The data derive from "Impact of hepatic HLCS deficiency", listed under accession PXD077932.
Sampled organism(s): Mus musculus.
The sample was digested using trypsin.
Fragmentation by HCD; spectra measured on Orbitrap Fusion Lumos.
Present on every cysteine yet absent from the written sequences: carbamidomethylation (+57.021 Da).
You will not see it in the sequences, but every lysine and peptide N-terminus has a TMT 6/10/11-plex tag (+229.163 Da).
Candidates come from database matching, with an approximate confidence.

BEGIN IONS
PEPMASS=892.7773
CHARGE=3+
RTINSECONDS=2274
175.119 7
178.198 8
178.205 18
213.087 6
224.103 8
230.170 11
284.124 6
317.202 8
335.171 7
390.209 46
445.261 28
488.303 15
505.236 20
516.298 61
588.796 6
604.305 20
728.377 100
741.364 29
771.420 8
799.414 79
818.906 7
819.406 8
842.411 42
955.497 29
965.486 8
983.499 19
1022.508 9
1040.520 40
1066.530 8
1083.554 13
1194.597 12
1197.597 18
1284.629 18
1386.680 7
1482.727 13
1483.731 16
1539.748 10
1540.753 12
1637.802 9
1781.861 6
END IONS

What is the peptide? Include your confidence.
SQAPDAPSGPGPTSNQLTHVDSAGR
Reliability: firm, 99%

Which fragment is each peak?
175.119  y1+
213.087  int(PD)
230.170  cleaved tag
284.124  int(APD)
317.202  b1+
390.209  y4+
445.261  b2+
488.303  a3+
505.236  y5+
516.298  b3+
604.305  y6+
728.377  b5+
741.364  y7+
771.420  a6+
799.414  b6+
818.906  y16++
819.406  y16++ iso1
842.411  y8+
955.497  y9+
965.486  b8-H2O+
983.499  b8+
1022.508  b9-H2O+
1040.520  b9+
1066.530  y10-NH3+
1083.554  y10+
1194.597  b11+
1197.597  y11+
1284.629  y12+
1482.727  y14+
1483.731  y14+ iso1
1539.748  y15+
1540.753  y15+ iso1

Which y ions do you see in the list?
y1, y4, y5, y6, y7, y8, y9, y10, y11, y12, y14, y15 and y16.

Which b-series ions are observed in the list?
b1, b2, b3, b5, b6, b8, b9 and b11.